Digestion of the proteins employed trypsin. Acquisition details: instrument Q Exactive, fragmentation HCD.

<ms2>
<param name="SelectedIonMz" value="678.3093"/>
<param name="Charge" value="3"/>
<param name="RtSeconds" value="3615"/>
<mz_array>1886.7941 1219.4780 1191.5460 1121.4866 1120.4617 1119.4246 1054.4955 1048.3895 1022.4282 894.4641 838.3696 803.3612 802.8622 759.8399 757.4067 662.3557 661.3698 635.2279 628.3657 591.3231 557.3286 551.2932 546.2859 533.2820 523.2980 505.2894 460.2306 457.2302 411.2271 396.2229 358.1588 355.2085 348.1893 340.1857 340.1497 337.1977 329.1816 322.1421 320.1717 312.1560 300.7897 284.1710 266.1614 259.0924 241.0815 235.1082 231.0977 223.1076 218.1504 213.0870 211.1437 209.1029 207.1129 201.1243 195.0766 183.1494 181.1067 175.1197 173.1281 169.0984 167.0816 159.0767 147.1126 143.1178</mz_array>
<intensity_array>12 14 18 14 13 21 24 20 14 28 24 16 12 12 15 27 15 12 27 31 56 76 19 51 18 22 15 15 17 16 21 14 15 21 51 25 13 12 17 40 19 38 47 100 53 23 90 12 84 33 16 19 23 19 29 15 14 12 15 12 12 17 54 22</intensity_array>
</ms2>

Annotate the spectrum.
147.1126 y1 +K
218.1504 y2 +A
557.3286 y5 +PLE
628.3657 y6 +A
757.4067 y7 +E
894.4641 y8 +H
1054.4955 y9 +C[Carbamidomethyl]
1191.5460 y10 +H
802.8622 y13^2 +SYY
838.3696 y14^2 +A
259.0924 b2 +EE
358.1588 b3 +V
1886.7941 b16
201.1243 y2-17
329.1816 y3-18
241.0815 b2-18
340.1497 b3-18
231.0977 a2
159.0767 int. AS
169.0984 int. AP
183.1494 int. PL-28
211.1437 int. PL
340.1857 int. PLE
803.3612 y13^2 isotope

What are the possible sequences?
EEVASYYHC[Carbamidomethyl]HEAPLEAK
Posterior probability: 99%

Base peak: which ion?
It is b2 at m/z 259.0924: the first 2 residues (EE), charge 1+.

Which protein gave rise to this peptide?
Tyrosine aminotransferase (Tat, P04694), residues 120 to 136.